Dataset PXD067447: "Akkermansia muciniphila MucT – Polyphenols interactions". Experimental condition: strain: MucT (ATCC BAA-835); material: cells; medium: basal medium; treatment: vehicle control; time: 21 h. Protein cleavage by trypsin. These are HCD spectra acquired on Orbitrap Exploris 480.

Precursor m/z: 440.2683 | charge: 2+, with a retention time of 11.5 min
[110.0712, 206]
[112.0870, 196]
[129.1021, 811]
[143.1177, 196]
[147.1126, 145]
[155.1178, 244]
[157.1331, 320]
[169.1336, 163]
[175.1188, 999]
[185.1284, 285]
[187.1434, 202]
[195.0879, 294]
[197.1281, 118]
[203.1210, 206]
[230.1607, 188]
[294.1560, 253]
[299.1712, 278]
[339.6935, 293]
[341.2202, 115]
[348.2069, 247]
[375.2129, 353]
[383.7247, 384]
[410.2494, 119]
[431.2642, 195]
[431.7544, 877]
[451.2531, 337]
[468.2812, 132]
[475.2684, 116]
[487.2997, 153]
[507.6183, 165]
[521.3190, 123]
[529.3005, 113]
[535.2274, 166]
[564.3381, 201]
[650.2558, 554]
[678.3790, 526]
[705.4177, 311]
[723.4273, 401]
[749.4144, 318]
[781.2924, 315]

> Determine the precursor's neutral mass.
Taking the proton mass 1.00728 off the m/z and then multiplying by 2 gives 878.522 Da.

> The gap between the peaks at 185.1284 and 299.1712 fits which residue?
The gap comes to 114.0428. The residue that fits is asparagine (N), residue mass 114.0429.

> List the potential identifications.
LANLHRR
Assignment confidence: almost certain

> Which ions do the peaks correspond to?
110.07 = H immonium | 112.09 = R-NH3 immonium | 157.13 = a2 | 175.12 = y1 | 185.13 = b2 | 299.17 = b3 | 339.69 = y5-NH3^2+ | 348.21 = y5^2+ | 375.21 = y6-NH3^2+ | 383.72 = y6^2+ | 431.26 = precursor-H2O^2+ | 431.75 = precursor-NH3^2+ | 451.25 = y3-NH3 | 468.28 = y3 | 564.34 = y4-NH3 | 678.38 = y5-NH3 | 705.42 = b6 | 749.41 = y6-NH3

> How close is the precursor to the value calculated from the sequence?
The theoretical value, m/z 440.2672, yields a relative error of +2.5 ppm.